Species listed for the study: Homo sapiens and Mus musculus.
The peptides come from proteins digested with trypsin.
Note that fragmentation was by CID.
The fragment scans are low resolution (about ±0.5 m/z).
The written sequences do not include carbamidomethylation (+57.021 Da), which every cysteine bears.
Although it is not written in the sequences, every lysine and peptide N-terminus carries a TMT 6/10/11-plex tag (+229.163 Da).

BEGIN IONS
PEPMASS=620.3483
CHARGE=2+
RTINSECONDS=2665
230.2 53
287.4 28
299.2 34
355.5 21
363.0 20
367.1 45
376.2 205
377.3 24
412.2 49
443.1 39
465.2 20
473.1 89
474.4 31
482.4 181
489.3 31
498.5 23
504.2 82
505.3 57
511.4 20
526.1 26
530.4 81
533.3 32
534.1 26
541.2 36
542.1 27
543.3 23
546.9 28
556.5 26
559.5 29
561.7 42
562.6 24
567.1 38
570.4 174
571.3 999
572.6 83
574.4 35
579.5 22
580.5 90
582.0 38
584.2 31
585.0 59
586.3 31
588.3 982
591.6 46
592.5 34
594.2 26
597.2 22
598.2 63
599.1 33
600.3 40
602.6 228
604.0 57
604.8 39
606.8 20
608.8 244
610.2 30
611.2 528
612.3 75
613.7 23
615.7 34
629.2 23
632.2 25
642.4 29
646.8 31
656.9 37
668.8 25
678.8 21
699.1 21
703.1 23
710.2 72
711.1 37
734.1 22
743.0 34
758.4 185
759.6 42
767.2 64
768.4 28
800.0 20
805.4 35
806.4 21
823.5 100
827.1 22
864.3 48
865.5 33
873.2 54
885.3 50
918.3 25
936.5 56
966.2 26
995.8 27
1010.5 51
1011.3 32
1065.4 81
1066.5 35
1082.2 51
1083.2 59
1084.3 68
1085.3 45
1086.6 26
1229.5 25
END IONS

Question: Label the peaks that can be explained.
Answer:
530.4  y4
758.4  y6
367.1  b1
482.4  b2
823.5  b5
936.5  b6
1065.4  b7
805.4  b5-H2O
611.2  parent-H2O++
806.4  b5-H2O iso1
1066.5  b7 iso1

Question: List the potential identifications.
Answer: HDVELLER
How sure: high, 95%